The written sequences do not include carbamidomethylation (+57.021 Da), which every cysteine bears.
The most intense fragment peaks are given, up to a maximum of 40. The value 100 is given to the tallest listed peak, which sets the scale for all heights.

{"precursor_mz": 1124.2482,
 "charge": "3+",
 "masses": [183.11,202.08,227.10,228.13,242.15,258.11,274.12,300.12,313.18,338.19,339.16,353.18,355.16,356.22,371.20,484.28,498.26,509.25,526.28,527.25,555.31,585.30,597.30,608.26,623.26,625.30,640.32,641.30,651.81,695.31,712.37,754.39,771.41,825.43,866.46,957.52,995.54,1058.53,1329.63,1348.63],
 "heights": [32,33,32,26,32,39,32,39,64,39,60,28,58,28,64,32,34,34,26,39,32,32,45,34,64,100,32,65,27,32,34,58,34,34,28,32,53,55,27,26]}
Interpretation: AFYAELYHIISSNLEKIVNPKGEEKPSMY
Conf.: 0.60
Alternatives: QVQTSGGLWTECIAQLSPEQQAAIQELLNSA 0.15; something unlisted 0.25
Neutral mass: 3369.723 Da
Fragment annotation (best match):
y(5)	625.30
y(2)	313.18
y(6)	754.39
b(8)	995.54
b(8)²⁺	498.26
y(11)²⁺	640.32
b(6)	695.31
y(23)-H2O²⁺	1329.63

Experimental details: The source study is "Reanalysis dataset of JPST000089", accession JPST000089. Sample origin: Homo sapiens. Recorded for this sample: strain: TIG-120; material: dermal fibroblast cells. Digestion enzyme: trypsin. MS instrument: TripleTOF 5600. Fragment tolerance: 0.5 m/z.